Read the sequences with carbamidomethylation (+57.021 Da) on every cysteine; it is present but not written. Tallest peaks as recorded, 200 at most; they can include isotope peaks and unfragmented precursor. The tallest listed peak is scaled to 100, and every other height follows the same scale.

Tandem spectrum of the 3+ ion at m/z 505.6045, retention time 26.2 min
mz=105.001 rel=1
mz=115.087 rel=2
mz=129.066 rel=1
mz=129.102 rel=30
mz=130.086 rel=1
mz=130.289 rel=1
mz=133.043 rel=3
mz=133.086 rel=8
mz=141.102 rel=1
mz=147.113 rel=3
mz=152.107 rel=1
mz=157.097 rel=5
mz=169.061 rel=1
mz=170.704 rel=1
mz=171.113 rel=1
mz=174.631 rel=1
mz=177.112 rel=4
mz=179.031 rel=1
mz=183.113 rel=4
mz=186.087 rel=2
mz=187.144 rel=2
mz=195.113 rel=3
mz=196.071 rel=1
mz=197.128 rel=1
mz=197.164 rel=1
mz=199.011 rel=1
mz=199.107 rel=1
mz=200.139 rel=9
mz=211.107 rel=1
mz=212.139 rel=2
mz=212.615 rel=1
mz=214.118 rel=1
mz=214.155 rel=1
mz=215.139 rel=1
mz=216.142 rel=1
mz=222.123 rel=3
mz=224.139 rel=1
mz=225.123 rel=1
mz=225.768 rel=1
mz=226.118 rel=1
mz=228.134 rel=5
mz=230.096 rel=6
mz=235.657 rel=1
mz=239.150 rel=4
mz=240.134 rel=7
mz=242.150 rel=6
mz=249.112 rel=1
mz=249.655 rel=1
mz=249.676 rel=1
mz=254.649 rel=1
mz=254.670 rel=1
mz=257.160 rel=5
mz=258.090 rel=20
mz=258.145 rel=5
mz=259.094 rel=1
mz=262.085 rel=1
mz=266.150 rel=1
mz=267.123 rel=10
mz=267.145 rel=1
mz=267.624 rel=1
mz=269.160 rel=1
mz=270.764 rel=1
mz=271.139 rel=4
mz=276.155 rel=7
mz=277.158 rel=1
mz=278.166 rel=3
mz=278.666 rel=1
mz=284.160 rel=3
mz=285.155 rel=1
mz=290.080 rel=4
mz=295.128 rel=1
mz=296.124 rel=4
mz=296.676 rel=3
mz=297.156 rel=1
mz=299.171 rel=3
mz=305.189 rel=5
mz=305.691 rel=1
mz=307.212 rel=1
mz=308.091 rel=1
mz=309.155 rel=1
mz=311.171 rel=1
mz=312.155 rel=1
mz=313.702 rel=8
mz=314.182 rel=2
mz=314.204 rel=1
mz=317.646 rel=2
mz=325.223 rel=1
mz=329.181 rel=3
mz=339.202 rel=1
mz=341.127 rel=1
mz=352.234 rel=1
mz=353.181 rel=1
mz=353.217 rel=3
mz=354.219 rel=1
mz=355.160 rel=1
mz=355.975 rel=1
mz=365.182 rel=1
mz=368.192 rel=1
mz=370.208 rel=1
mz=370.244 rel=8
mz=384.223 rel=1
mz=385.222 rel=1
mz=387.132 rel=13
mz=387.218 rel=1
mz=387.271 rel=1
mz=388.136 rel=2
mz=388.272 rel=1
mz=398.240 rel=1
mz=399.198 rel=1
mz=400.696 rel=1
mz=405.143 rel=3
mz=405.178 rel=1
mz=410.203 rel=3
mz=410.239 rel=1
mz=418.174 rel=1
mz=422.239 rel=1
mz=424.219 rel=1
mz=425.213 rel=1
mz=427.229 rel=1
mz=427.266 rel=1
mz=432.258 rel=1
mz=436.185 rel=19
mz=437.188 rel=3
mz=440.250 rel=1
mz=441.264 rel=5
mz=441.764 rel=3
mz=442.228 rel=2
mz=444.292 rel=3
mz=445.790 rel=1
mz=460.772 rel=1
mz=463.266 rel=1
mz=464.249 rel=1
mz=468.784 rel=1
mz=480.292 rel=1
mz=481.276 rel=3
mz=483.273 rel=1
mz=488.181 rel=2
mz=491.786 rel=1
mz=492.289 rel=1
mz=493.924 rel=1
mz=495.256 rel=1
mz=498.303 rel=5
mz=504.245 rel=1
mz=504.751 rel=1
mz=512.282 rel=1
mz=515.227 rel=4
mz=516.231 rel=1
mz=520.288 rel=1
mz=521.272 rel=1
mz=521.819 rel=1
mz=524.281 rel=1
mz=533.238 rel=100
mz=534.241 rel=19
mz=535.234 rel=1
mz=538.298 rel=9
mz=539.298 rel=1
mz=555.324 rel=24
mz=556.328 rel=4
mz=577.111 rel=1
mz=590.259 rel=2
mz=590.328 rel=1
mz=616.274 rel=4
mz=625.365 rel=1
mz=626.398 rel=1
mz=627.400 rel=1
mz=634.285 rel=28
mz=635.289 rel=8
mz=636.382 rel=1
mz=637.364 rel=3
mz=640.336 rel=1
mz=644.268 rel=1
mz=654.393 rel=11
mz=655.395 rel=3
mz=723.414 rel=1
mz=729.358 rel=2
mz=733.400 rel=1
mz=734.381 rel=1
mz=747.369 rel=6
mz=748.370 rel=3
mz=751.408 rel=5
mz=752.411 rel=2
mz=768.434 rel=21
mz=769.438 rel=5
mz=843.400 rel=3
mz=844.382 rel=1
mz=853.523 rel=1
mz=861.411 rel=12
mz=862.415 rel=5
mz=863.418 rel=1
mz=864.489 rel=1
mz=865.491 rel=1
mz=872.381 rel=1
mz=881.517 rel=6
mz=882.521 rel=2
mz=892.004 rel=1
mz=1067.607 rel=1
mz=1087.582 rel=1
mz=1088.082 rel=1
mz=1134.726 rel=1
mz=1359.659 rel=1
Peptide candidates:
1) KQLQGVNLTPCEK (99%)
Mods: only the fixed ones
Molecular formula: C64H111N19O21S
Theoretical neutral mass: 1513.7923 Da
Share of listed intensity explained: 81%
Backbone bonds with an ion: 11 of 12
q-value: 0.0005
Residues whose order the peaks leave open: K1-Q2
Fragment annotation:
y1-H2O 129.10
y1-NH3 130.09
imm. C(cam) 133.04
y1 147.11
int. GV 157.10
int. TP-CO 171.11
b3-NH3^2 177.11
int. QG 186.09
int. LT-CO 187.14
int. LT-H2O 197.13
int. TP 199.11
int. NL-CO 200.14
int. VN 214.12
int. QL-CO 214.16
int. LT 215.14
int. NL 228.13
int. PC-CO 230.10
b2-H2O 239.15
b2-NH3 240.13
int. QL 242.15
b4^2 249.66
b2 257.16
int. PC 258.09
y2-H2O 258.15
int. PC 13C 259.09
int. CE-CO 262.09
y4^2 267.12
y4^2 13C 267.62
b5-H2O^2 269.16
int. GVN 271.14
y2 276.16
y2 13C 277.16
b5^2 278.17
b5^2 13C 278.67
int. QGV 285.16
int. CE 290.08
int. LQG 299.17
int. NLT-H2O 311.17
y5^2 317.65
int. NLT 329.18
b3-H2O 352.23
b3-NH3 353.22
b3-NH3 13C 354.22
y6-H2O^2 365.18
int. QLQ 370.21
b3 370.24
int. GVNL 384.22
int. PCE 387.13
int. PCE 13C 388.14
int. LQGV 398.24
int. QGVN 399.20
y3-H2O 418.17
int. QLQG 427.23
b8-H2O^2 432.26
y3 436.19
y3 13C 437.19
b8^2 441.26
b8^2 13C 441.76
b4-H2O 480.29
b4-NH3 481.28
b9-NH3^2 483.27
int. TPCE 488.18
b9^2 491.79
b9^2 13C 492.29
b4 498.30
y4-H2O 515.23
y4-H2O 13C 516.23
y4 533.24
y4 13C 534.24
b5-NH3 538.30
b5-NH3 13C 539.30
b5 555.32
b5 13C 556.33
y5-H2O 616.27
a6 626.40
y5 634.29
y5 13C 635.29
b6-H2O 636.38
b6-NH3 637.36
b6 654.39
b6 13C 655.40
y6-H2O 729.36
y6 747.37
y6 13C 748.37
b7-NH3 751.41
b7-NH3 13C 752.41
b7 768.43
b7 13C 769.44
y7-H2O 843.40
y7-NH3 844.38
a8 853.52
y7 861.41
y7 13C 862.42
y7 13C2 863.42
b8-NH3 864.49
b8-NH3 13C 865.49
b8 881.52
b8 13C 882.52

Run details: The sample derives from Glycine max. Recorded for this sample: material: seed (soy ingredient); extract: Tris-HCl urea DTT PVPP buffer, tryptic digest. The proteins were cleaved with trypsin. The measurements used Q Exactive as the mass spectrometer and HCD for fragmentation.